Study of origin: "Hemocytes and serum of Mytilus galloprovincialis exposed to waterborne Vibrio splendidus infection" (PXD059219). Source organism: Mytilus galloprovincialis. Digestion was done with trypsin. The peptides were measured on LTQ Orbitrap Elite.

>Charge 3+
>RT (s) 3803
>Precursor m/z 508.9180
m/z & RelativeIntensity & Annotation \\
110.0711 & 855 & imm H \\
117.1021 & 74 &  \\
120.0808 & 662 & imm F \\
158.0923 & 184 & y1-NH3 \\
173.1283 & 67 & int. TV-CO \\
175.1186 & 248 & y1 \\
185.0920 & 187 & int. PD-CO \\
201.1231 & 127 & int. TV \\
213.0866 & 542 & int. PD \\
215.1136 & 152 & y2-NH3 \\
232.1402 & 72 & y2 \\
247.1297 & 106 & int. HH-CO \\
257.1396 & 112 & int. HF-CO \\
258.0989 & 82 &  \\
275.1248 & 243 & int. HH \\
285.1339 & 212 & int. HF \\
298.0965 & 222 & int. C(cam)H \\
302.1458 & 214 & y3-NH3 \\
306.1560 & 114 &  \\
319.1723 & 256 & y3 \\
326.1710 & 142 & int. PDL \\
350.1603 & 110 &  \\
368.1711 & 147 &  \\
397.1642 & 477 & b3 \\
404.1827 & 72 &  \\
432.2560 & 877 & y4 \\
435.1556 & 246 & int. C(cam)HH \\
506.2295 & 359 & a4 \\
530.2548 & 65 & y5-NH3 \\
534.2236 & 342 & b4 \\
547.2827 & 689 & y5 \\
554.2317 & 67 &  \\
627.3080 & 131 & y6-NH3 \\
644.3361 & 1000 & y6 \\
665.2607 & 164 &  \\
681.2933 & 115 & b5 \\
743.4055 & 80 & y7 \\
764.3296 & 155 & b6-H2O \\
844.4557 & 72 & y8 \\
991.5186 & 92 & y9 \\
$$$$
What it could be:
1. VC(cam)HHFTVPDLSGR (confidence 0.99)
Mods: carbamidomethylation on C2; Error: +1.2 ppm; Explained intensity: 92%; Backbone bonds with an ion: 10 of 12; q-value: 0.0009; Protein match: Uncharacterized protein (MGAL_10B067178, A0A8B6BNE8); Order not fixed by the main ion series: V1-H3